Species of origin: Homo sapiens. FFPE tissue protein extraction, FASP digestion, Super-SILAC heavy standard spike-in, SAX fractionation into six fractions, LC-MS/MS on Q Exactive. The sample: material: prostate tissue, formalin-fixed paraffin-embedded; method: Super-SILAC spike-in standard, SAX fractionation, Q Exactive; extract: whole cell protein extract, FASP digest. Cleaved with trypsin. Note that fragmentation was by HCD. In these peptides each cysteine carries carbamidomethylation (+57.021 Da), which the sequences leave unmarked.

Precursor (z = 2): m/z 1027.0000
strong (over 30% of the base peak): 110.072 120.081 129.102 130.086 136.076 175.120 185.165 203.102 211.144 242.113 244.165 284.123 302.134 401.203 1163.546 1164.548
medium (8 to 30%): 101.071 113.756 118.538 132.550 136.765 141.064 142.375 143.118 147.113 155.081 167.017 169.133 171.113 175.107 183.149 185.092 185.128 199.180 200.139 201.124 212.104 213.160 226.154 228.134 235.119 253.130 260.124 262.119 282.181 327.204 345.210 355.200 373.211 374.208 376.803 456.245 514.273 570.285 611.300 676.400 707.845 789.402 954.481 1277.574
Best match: DSVVLNFNPFMAFNPDPK picked at isotope +1
Match confidence: good, 90%
Modified residues: none
Calculated monoisotopic mass: 2050.9822 Da
Intensity explained: 45%
From protein: Carnitine O-palmitoyltransferase 2, mitochondrial (CPT2, P23786)
Residues: 125-142
Taxon: Homo sapiens
Precursor neutral mass: 2051.985 Da (M+1 peak)
Residues whose order the peaks leave open: D1-V3, L5-F7, P9-F13, P15-D16
Peak identities: b3-H2O at 284.123, b3 at 302.134, immonium F at 120.081, y2 at 244.165, y10 isotope at 1164.548, y10 at 1163.546, y1-NH3 at 130.086, y1-H2O at 129.102, b4 at 401.203, int VLN at 327.204, y11 at 1277.574, b6-NH3 at 611.300, y2-H2O at 226.154, y1 at 147.113, y4 at 456.245, y5 at 570.285